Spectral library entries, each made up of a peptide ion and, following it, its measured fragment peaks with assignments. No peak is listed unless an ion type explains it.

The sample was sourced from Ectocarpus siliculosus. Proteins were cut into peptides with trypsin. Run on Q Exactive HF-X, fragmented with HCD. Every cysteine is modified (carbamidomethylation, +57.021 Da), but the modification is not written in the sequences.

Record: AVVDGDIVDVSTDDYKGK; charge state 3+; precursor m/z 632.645
143.118 | 100 a_2
171.113 | 58 b_2
1127.524 | 42 y_10
913.426 | 40 y_8
1226.589 | 32 y_11
288.083 | 30 int DGD
387.152 | 27 int VDGD
401.167 | 24 int DGDI
136.076 | 23 imm Y
670.337 | 22 b_7
1012.493 | 17 y_9
187.108 | 16 y_2-NH3
147.113 | 16 y_1
826.397 | 13 y_7
495.295 | 13 y_4
204.135 | 12 y_2
747.848 | 11 y_14-NH3++
286.138 | 10 int GDI
332.231 | 10 y_3
725.343 | 9 y_6
863.412 | 9 y_16++
610.324 | 9 y_5
813.883 | 9 y_15++
756.363 | 7 y_14++
Confidence: 99%